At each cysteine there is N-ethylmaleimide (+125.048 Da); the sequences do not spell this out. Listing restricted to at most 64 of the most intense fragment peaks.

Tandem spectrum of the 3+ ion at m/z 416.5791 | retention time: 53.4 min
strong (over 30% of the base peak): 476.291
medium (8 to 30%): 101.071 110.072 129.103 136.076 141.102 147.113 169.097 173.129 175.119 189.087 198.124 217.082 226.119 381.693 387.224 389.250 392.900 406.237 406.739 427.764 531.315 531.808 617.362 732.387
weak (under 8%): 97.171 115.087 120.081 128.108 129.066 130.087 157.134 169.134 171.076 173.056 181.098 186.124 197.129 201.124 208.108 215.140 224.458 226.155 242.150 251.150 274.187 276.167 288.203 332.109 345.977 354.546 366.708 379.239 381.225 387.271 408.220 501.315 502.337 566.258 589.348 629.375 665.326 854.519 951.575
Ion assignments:
175.12: y1 +R
274.19: y2 +V
387.27: y3 +I
501.32: y4 +N
629.38: y5 +Q
379.24: y6²⁺ +K
854.52: y7 +P
427.76: y7²⁺
951.58: y8 +P
476.29: y8²⁺
392.90: y10³⁺ +PQ
169.10: b2 +AP
531.81: y9-NH3²⁺
141.10: a2
101.07: Q immonium
Leading candidate: APQPPKQNIVR
ID confidence: high
Modifications: none; Formula: C55H94N18O15; Calculated mass: 1246.7146 Da; Matched intensity: 42%; Measured neutral mass: 1246.715 Da; Stretches of unproven order: none
Probable second peptide in the scan: TDDLITR, 2+, precursor 417.22. Ions: b2 217.08, y2 276.17, b3 332.11, y3 389.25, y4 502.34, y5 617.36, y6 732.39

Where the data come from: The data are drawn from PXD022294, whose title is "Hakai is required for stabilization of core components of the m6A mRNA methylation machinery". Sample source (organism): Drosophila melanogaster. Recorded for this sample: strain: S2R+; material: cells; genotype: control knockdown (lacZ dsRNA). Protein cleavage by trypsin. The instrument in this experiment was Q Exactive Plus; ions were fragmented by HCD.